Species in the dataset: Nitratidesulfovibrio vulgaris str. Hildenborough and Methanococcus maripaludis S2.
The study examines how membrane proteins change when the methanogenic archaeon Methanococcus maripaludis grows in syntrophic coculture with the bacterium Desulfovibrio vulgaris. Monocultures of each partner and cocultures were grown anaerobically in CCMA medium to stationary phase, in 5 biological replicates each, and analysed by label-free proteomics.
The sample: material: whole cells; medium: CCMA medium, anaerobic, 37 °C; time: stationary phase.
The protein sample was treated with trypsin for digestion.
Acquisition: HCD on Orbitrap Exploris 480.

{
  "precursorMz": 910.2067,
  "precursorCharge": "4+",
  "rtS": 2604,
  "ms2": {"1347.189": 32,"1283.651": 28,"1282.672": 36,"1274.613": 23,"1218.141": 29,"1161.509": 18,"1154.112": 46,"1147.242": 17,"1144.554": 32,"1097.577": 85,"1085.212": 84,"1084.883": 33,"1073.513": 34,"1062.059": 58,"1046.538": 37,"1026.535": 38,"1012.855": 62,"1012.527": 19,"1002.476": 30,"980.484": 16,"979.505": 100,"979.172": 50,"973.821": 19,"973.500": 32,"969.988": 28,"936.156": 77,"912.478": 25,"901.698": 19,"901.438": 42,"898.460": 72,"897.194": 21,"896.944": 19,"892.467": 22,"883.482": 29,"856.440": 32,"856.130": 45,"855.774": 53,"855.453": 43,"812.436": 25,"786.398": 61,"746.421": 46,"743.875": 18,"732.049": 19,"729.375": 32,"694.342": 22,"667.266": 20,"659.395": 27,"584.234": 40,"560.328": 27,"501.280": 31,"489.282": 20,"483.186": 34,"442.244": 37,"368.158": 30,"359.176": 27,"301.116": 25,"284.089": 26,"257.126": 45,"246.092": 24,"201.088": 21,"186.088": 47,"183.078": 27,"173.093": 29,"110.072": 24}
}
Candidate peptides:
1) EAGQDTTELEEQLAALDAERAEAALEHSVAGSIGR (prob. 90%)
Monoisotopic mass: 3636.7503 Da | Precursor mass error: +13.0 ppm | Intensity explained: 65% | From protein: Ferrous iron transport protein B (feoB, Q728N2) | Protein's organism: Nitratidesulfovibrio vulgaris | Observed mass: 3636.798 Da | Residues the ladder does not order: E1-A2, G3-Q4, A18-E19, R20-L25, V29-A30, G31-R35
Matched peaks:
110.07,imm H
173.09,a2
183.08,b2-H2O
186.09,internal-GQ
201.09,b2
257.13,internal-AGQ
301.12,internal-GQD
368.16,b4-H2O
442.24,y9^2
483.19,b5-H2O
489.28,y5
584.23,b6-H2O
659.40,y7
732.05,y22^3
746.42,y8
812.44,y16^2
855.45,y25^3
883.48,y9
898.46,y26^3
912.48,y18^2
936.16,y27^3
969.99,y19^2
979.17,y28^3
979.51,y28^3 M+1
1012.53,y10
1012.86,y29^3
1026.54,y20^2
1046.54,y30^3
1062.06,y21^2
1084.88,y31^3
1085.21,y31^3 M+1
1097.58,y22^2
1154.11,y23^2
1218.14,y24^2
1282.67,y25^2
1347.19,y26^2
Likely also present: NMITGAAQMDGAIIVVAATDGPMPQTR (3+), giving b2 246.09, b3 359.18, y4 501.28, y6 729.38, y7 786.40, y9 1002.48, y10 1073.51, y11 1144.55, b12 1161.51